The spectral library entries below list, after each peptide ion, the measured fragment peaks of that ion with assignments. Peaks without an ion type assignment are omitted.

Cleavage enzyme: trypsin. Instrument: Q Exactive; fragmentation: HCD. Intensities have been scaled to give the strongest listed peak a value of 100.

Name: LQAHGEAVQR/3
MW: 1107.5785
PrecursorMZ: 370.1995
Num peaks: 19
110.071 65 Imm-H
112.087 13 Imm-R-NH3
158.092 16 y1-NH3
175.119 67 y1
181.109 10 internal AH-CO
195.088 8 internal HG
209.103 26 internal AH
286.150 18 y2-NH3
303.177 64 y2
395.167 5 internal AHGE
398.706 61 y7++
402.244 12 y3
434.221 6 y8++
473.282 29 y4
489.742 31 y9-NH3++
602.323 19 y5
641.335 5 y6-H2O
659.346 100 y6
796.405 20 y7
Reliability: 99%

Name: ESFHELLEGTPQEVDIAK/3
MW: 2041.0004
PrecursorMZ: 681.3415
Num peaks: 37
110.071 27 Imm-H
120.081 40 Imm-F
129.102 60 y1-H2O
130.086 20 y1-NH3
131.082 15 internal GT-CO
147.113 50 y1
159.076 14 internal GT
181.097 13 internal TP-H2O
199.107 10 internal TP
215.140 14 internal EL-CO
218.149 26 y2
226.118 43 internal PQ
243.135 12 internal EL
331.236 24 y3
355.161 29 internal PQE
441.730 19 y8-NH3++
446.262 19 y4
450.245 100 y8++
483.196 12 b4-H2O
501.211 24 b4
545.326 16 y5
569.255 40 internal PQEVD
612.239 42 b5-H2O
630.251 54 b5
674.374 45 y6
715.336 11 a6
725.319 47 b6-H2O
743.336 60 b6
785.404 22 y7-NH3
802.430 27 y7
838.405 21 b7-H2O
856.415 39 b7
899.481 94 y8
939.436 17 b17-H2O++
967.452 12 b8-H2O
985.454 19 b8
1042.487 14 b9
Reliability: 99%

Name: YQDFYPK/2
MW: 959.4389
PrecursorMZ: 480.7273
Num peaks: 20
120.081 4 Imm-F
129.102 16 y1-H2O
130.086 6 y1-NH3
136.075 100 Imm-Y
147.113 13 y1
226.154 7 y2-H2O
235.107 3 internal DF-CO
244.092 3 internal QD
244.165 45 y2
263.102 3 internal DF
275.102 3 b2-NH3
292.129 3 b2
390.187 1 y6-H2O++
391.160 5 internal QDF
407.155 2 b3
407.227 7 y3
554.295 3 y4
669.324 8 y5
780.356 8 y6-NH3
797.380 4 y6
Reliability: 99%